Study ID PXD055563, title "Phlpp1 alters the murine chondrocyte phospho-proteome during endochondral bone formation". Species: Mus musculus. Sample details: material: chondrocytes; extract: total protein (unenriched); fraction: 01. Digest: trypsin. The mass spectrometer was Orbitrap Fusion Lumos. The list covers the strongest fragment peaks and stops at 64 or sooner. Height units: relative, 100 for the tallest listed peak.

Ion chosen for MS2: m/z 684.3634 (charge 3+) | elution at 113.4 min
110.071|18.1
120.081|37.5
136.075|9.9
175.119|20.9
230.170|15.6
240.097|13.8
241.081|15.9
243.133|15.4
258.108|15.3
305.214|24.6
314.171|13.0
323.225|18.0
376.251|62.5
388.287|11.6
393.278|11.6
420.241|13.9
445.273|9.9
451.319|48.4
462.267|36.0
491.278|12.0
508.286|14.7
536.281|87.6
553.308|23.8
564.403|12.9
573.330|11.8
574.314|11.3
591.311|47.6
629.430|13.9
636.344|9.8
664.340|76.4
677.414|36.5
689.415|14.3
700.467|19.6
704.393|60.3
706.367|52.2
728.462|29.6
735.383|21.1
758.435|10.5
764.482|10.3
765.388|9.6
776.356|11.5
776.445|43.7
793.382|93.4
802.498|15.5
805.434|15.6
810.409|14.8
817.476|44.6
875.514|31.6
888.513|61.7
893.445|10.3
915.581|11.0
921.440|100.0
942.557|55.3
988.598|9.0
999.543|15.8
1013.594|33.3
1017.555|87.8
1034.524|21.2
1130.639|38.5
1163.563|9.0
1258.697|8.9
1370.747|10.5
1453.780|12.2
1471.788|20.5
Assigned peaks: 175.119 is y(1) +R, 462.267 is y(4) +SSL, 591.311 is y(5) +E, 704.393 is y(6) +L, 817.476 is y(7) +L, 888.513 is y(8) +A, 1017.555 is y(9) +E, 1130.639 is y(10) +I, 1258.697 is y(11) +Q, 376.251 is b(1) +(tmtpro)-A, 536.281 is b(2) +C(cam), 664.340 is b(3) +Q, 793.382 is b(4) +E, 921.440 is b(5) +Q, 1034.524 is b(6) +I, 1163.563 is b(7) +E, 999.543 is y(9)-18, 776.356 is b(4)-17, 508.286 is a(2), 636.344 is a(3), 765.388 is a(4), 893.445 is a(5), 240.097 is internal-QE-18, 243.133 is internal-IE, 258.108 is internal-QE, 314.171 is internal-IEA, 305.214 is intact tag
Plausible peptides:
- (tmtpro)-AC(cam)QEQIEALLESSLR | very high, 99%
Calculated mass: 2050.0689 Da | Matched intensity: 57% | Bond coverage: 12 of 14 | Order not fixed by the main ion series: S12-L14